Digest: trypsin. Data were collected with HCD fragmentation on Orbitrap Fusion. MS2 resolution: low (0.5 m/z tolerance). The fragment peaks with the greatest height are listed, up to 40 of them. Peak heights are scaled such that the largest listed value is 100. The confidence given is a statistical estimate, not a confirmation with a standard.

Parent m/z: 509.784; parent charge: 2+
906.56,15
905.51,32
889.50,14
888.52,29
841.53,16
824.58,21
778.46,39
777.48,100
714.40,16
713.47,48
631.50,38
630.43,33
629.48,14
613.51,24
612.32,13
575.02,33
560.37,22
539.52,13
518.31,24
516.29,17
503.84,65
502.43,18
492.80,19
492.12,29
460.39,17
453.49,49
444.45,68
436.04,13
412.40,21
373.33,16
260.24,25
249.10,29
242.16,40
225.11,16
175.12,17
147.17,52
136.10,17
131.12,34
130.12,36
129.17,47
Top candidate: IQM[Oxidation]QELIK
Confidence: 0.99
Also possible: none close
Mods: oxidation on M3
Matched intensity: 45%
Cleavages seen: 7 of 7
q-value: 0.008
Fragment ions: 147.17 (y1 +K), 260.24 (y2 +I), 373.33 (y3 +L), 502.43 (y4 +E), 630.43 (y5 +Q), 777.48 (y6 +M[Oxidation]), 905.51 (y7 +Q), 453.49 (y7^2), 242.16 (b2 +IQ), 129.17 (y1-H2O), 612.32 (y5-H2O), 888.52 (y7-NH3), 225.11 (b2-NH3), 778.46 (y6 isotope), 889.50 (y7-NH3 isotope), 906.56 (y7 isotope)